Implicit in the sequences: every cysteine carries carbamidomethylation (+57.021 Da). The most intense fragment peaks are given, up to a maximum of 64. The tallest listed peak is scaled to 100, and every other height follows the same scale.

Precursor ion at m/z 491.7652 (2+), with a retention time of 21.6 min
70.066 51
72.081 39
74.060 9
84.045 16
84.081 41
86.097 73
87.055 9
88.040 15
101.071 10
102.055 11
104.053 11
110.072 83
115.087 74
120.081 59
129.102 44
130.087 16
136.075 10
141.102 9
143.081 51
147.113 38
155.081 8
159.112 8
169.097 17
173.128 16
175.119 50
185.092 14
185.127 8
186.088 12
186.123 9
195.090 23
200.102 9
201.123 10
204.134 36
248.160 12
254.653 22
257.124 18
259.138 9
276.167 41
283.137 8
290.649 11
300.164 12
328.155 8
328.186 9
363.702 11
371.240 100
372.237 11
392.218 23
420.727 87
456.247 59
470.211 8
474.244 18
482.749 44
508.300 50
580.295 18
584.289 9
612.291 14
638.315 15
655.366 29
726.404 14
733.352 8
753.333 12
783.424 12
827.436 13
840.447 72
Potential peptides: {"AAGGAFHPVR": "99%"}
Elemental formula: C44H67N15O11
Calculated mass: 981.5144 Da
Precursor mass error: +1.4 ppm
Explained intensity: 56%
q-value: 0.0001
Protein: ATP-binding protein (F7D13_04545, A0ABX6EFI2)
Location: 40-49
Measured neutral mass: 981.516 Da
Residues whose order the peaks leave open: P8-V9
Peak annotations:
175.119 → y1
371.240 → y3
508.300 → y4
655.366 → y5
328.186 → y5++
726.404 → y6
363.702 → y6++
783.424 → y7
392.218 → y7++
840.447 → y8
420.727 → y8++
456.247 → y9++
143.081 → b2
200.102 → b3
257.124 → b4
612.291 → b7
115.087 → a2
584.289 → a7
186.088 → int AGG
70.066 → imm P
72.081 → imm V
110.072 → imm H
120.081 → imm F

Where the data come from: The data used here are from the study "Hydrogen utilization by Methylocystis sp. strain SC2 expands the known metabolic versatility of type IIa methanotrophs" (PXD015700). Sample organism: Methylocystis hydrogenophila. Sample details: strain: SC2; material: cells. The digest was prepared with trypsin. Acquired on Q Exactive.